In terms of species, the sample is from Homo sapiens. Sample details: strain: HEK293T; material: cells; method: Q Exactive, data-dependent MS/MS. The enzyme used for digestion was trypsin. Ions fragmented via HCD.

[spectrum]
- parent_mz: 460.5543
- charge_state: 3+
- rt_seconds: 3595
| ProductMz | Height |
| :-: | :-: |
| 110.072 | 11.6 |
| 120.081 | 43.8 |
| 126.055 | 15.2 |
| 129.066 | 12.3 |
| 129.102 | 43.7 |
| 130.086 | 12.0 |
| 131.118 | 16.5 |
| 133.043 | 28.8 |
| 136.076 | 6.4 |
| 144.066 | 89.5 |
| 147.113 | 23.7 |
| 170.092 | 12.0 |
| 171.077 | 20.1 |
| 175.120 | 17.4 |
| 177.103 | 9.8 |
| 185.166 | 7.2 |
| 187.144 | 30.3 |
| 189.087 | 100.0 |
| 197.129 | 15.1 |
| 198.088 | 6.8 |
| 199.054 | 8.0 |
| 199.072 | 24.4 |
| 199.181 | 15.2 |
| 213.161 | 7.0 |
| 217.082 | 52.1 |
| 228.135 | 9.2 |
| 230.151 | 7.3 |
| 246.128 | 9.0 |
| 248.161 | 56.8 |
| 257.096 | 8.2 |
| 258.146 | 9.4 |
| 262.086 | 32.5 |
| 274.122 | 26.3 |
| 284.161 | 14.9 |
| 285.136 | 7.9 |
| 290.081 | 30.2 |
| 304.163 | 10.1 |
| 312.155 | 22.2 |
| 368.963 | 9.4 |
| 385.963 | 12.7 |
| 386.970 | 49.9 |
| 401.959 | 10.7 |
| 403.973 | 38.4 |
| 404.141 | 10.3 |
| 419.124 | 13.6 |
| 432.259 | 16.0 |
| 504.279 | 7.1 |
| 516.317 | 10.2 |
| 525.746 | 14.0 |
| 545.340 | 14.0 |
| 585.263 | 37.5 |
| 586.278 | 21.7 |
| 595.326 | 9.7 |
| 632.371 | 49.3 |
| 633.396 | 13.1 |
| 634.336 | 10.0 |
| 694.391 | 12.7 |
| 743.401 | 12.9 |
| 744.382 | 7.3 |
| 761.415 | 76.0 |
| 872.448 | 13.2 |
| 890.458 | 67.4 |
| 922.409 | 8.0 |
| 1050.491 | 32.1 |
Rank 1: DTIC(+57.02)EESLREK (99%)
Modifications: carbamidomethylation on C4
Calculated monoisotopic mass: 1378.6398 Da
Explained intensity: 44%
Bonds covered: 8 of 10
From protein: Outer kinetochore KNL1 complex subunit KNL1 (KNL1, Q8NG31)
Species: Homo sapiens
Precursor neutral mass: 1378.641 Da
Annotated peaks: {"y1-H2O": 129.102, "y1-NH3": 130.086, "imm(C(cam))": 133.043, "y1": 147.113, "a2": 189.087, "b2-H2O": 199.072, "b2": 217.082, "y2-H2O": 258.146, "b3-H2O": 312.155, "internal C(+57.02)EE": 419.124, "y3": 432.259, "y8(2+)": 525.746, "y4": 545.340, "y5": 632.371, "y6-H2O": 743.401, "y6-NH3": 744.382, "y6": 761.415, "y7-H2O": 872.448, "y7": 890.458, "y8": 1050.491}